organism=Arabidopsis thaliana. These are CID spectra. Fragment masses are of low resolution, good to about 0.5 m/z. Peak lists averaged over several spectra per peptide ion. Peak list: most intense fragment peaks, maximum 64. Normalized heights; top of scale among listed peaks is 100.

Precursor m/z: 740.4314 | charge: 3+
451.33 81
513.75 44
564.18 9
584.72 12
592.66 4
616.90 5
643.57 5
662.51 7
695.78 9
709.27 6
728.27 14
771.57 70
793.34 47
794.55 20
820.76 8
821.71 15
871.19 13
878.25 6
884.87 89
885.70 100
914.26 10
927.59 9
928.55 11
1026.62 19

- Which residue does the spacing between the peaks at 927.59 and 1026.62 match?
  Measured gap 99.03 versus residue mass 99.07: a match to valine (V).

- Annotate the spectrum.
  * 451.33 = y1 +K[iTRAQ8plex]
* 793.34 = y4 +DQV
* 820.76 = y11++
* 927.59 = b5
* 1026.62 = b6 +V
* 513.75 = b6++
* 771.57 = b10++
* 884.87 = y12++ or b12++

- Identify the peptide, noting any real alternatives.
  [iTRAQ8plex]-FQPHLVWTLDQVK[iTRAQ8plex] 0.98

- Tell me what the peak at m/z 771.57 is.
  The identity of the m/z 771.57 peak is b10++: the first 10 residues (FQPHLVWTLD), charge 2+.

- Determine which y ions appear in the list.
  y1, y4 and y11.